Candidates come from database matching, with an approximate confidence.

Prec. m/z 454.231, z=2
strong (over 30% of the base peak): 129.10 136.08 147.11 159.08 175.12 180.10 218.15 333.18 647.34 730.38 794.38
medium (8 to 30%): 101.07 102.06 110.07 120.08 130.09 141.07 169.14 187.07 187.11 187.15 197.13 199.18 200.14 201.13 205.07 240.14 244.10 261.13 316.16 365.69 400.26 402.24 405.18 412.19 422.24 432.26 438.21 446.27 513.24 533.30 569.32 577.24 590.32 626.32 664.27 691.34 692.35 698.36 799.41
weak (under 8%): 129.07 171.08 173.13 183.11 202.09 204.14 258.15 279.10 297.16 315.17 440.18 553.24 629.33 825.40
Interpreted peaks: 129.10 -> y1-H2O | 130.09 -> y1-NH3 | 147.11 -> y1 | 197.13 -> b2-CH4SO | 200.14 -> y2-H2O | 201.13 -> y2-NH3 | 202.09 -> internal-GGS | 218.15 -> y2 | 258.15 -> y5-H2O²⁺ | 261.13 -> b2 | 315.17 -> y3-H2O | 316.16 -> y3-NH3 | 333.18 -> y3 | 422.24 -> precursor-CH4SO²⁺ | 446.27 -> y4 | 533.30 -> y5 | 590.32 -> y6 | 626.32 -> b7-CH4SO | 629.33 -> y7-H2O | 647.34 -> y7 | 730.38 -> y8-CH4SO | 794.38 -> y8
Candidate: IM[Oxidation]GGSLDAK
Confidence in the match: high, 99%
Mods: oxidation on M2 | Calculated mass: 906.4481 Da | Backbone bonds with an ion: 8 of 8 | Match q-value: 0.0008

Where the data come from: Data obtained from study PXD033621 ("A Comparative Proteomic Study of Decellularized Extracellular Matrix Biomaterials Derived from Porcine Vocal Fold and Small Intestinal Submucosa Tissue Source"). The sample material stems from Sus scrofa. Experimental condition: material: small intestinal submucosa; treatment: decellularized (commercial). The enzyme used for digestion was trypsin. The instrument in this experiment was Orbitrap Fusion.